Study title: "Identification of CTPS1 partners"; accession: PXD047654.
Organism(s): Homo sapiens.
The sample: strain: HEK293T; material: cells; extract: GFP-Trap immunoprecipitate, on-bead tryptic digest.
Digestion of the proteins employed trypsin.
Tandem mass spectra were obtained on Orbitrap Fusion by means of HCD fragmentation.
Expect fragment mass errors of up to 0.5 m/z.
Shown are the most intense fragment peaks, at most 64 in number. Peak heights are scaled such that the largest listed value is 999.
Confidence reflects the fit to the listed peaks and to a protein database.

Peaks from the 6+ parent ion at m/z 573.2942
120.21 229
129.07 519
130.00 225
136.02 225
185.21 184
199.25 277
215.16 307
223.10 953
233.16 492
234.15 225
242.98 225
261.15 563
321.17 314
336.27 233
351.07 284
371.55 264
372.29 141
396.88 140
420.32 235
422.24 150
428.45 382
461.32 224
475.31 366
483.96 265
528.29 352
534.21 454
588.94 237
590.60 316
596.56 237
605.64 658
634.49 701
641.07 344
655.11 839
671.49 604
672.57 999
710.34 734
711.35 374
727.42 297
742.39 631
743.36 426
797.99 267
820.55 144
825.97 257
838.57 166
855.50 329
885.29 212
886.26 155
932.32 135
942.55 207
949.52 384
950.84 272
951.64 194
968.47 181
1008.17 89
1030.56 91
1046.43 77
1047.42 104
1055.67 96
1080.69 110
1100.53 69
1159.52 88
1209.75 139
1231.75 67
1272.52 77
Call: FLVHNVKELEVLLM[Oxidation]CNKSYCAEIAHNVSSK (confidence 0.99)
Modified residues: oxidation on M14; Chemical formula: C151H244N40O45S3; Matched intensity: 53%; Cleavages seen: 16 of 29; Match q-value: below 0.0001; Order taken from the database: F1-L2, V3-V6, E8-L9, M14-C15, N16-C20, A21-E22, S29-K30
Matched peaks: y2 at 234.15, y3 at 321.17, y4 at 420.32, y5 at 534.21, y6 at 671.49, y6(2+) at 336.27, y7 at 742.39, y8 at 855.50, y8(2+) at 428.45, y10(2+) at 528.29, y15(2+) at 825.97, y17(2+) at 950.84, y17(3+) at 634.49, b2 at 261.15, b6 at 710.34, b7 at 838.57, b9 at 1080.69, b10 at 1209.75, b10(2+) at 605.64, b11(2+) at 655.11, y1-H2O at 129.07, b7-H2O at 820.55, b8-H2O at 949.52, a2 at 233.16, y10 or y19-NH3(2+) at 1055.67, Imm-Y at 136.02, b6 M+1 at 711.35